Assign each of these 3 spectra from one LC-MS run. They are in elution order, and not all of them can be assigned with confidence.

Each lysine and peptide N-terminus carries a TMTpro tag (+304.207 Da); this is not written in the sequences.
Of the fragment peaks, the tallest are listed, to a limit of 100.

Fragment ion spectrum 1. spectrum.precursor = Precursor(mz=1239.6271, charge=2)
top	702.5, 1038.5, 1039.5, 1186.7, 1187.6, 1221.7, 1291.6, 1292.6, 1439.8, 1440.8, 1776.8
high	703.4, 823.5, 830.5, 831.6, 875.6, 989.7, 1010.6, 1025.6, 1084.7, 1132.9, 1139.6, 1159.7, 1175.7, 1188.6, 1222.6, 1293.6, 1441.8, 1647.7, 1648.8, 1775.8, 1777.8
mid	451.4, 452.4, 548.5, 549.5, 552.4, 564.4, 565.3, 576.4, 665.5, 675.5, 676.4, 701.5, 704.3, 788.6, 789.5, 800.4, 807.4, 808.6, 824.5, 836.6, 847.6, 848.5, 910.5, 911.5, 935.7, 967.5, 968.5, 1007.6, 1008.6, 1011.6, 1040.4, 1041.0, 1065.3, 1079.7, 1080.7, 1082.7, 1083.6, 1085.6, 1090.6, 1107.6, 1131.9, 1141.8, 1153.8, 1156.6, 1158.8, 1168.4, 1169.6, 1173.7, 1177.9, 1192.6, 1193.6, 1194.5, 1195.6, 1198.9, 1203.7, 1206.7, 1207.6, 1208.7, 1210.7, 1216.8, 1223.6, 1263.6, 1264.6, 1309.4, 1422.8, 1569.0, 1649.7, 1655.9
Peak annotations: y10 (1186.7), y4 (702.5), b7 (1038.5), b10 (1291.6), y13 (1439.8), y10 isotope (1187.6), y6 (830.5), y4 isotope (703.4), y6 isotope (831.6), b14 (1647.7), b16 (1775.8), b4 (823.5), y2 (548.5), y1 (451.4), b6 (967.5), b9 (1192.6), a8 (1107.6), b3-H2O (676.4), b5 (910.5), b2 (565.3), y13-NH3 (1422.8), b4 isotope (824.5), y1 isotope (452.4)
Possible sequences:
1. MEEESGAPGVPSGN[Deamidated]GAPGPK selected as M+1 | 85%
2. something else | 15%
PTMs: deamidation on N14
Bonds covered: 11 of 19

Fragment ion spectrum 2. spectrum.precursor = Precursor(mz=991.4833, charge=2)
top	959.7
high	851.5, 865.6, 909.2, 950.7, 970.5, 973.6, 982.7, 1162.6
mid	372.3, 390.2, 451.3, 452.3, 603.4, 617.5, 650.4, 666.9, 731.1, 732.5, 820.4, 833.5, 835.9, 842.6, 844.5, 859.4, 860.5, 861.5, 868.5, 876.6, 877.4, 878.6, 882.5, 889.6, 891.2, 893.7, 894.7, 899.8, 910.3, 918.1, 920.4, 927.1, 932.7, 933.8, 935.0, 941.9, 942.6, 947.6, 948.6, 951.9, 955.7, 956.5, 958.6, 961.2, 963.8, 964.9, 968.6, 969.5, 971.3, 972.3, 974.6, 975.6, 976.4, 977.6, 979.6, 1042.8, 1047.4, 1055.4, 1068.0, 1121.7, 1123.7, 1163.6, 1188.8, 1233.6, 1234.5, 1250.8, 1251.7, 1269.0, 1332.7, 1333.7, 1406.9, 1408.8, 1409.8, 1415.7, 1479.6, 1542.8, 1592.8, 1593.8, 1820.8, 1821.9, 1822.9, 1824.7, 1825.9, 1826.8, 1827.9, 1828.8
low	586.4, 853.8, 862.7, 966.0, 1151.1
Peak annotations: precursor-H2O++ (982.7), b13++ (909.2), b12++ (865.6), b7 (1162.6), b9 (1332.7), b11 (1592.8), b4 (732.5), a5 (833.5), y7 (820.4), b5 (861.5), b8 (1233.6), b3 (617.5), b10 (1479.6), b9 isotope (1333.7), b5-NH3 (844.5), b11 isotope (1593.8), y3 (390.2), b7 isotope (1163.6), y5 (650.4), b8 isotope (1234.5), y3-H2O (372.3), b6 (1047.4)
Possible sequences:
1. ALQDEWDAVM[Oxidation]LHSF | 99%
PTMs: oxidation on M10
Bonds covered: 11 of 13

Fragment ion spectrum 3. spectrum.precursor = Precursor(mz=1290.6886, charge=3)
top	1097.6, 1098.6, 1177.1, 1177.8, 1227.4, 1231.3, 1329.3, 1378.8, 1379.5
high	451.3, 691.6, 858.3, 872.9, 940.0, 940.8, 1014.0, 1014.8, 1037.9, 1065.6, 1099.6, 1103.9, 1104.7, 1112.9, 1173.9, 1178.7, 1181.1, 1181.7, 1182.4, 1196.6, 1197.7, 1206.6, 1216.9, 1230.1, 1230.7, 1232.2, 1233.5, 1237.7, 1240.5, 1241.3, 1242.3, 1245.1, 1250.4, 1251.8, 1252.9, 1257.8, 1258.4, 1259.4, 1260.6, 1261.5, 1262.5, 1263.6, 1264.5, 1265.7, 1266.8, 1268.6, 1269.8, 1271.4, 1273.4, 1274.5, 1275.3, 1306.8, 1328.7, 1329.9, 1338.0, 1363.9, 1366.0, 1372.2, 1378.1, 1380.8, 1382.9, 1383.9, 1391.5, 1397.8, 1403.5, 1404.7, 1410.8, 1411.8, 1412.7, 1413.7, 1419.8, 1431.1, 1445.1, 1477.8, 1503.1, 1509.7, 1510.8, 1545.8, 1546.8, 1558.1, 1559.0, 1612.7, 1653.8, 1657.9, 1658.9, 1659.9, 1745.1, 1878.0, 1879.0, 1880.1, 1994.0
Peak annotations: none
Possible sequences: no peptide assigned

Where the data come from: The sample is from Homo sapiens. Recorded for this sample: strain: HEK293T; material: cultured cells; extract: AHA-labelled newly synthesized proteins, streptavidin enrichment. Protease: trypsin. Tandem mass spectra were obtained on Orbitrap Fusion Lumos by means of CID fragmentation. Fragments were measured at unit resolution, so match them within 0.5 m/z.